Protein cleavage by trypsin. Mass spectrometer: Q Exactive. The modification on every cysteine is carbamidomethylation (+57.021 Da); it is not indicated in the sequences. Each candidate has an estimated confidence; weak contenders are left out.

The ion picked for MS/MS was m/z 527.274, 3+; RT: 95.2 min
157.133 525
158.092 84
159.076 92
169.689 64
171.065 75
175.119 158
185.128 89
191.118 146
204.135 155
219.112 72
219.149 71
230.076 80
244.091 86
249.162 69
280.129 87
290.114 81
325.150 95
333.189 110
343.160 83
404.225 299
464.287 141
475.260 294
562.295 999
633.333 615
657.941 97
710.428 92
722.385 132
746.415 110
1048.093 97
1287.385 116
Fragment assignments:
175.119 y1
333.189 y3
404.225 y4
475.260 y5
562.295 y6
633.333 y7
746.415 y8
185.128 b2
158.092 y1-NH3
157.133 a2
159.076 int. AS
230.076 int. DN
343.160 int. LDN
What it could be:
* AIGSYLDNLASAASAR [0.99]
Monoisotopic mass: 1578.8002 Da
Matched intensity: 68%
Backbone bonds with an ion: 8 of 15
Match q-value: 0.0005
Protein: Diatom pyrenoid component 2 domain-containing protein (THAPSDRAFT_1786, B8BRY1)
Observed mass: 1578.800 Da